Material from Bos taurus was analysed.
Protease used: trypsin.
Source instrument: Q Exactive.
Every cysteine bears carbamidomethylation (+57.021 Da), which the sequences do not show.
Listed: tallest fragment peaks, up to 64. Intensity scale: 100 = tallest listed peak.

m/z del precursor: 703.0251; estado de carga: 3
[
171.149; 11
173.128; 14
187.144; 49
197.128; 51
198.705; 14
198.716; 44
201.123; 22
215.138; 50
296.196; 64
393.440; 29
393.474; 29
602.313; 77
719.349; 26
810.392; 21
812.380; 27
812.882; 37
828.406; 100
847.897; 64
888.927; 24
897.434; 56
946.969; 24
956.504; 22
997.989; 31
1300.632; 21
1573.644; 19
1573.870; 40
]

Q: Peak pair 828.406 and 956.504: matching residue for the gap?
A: Taking the difference yields 128.098, in agreement with lysine (K), residue mass 128.095.

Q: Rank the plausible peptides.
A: ITVVAGEHNTEKPEPTEQK [99%]

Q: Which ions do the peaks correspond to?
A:
  173.13 int. TV-28
  187.14 a2
  197.13 b2-18
  201.12 int. TV
  215.14 b2
  296.20 b3-18
  602.31 y5
  719.35 y12^2
  810.39 y7-18
  812.38 y14^2
  812.88 y14^2 isotope
  828.41 y7
  847.90 y15^2
  888.93 y16-17^2
  897.43 y16^2
  946.97 y17^2
  956.50 y8
  1300.63 y11

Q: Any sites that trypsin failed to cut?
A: None present.